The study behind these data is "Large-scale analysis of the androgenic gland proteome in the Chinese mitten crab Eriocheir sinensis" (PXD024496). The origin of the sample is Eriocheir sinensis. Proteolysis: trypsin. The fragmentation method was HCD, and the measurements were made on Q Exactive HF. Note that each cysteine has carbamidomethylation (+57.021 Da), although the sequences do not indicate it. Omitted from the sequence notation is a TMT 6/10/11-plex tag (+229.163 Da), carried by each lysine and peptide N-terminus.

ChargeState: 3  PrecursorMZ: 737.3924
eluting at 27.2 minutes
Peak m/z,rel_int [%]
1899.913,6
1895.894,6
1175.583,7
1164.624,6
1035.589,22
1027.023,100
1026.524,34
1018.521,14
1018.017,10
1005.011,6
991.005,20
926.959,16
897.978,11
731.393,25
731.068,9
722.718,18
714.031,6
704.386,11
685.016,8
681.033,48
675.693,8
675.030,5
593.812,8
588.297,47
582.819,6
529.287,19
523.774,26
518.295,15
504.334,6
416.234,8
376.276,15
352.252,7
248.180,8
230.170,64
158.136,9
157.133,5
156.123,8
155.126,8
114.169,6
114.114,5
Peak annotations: no assignments
Proposed sequence: none found
Precursor neutral mass: 2209.155 Da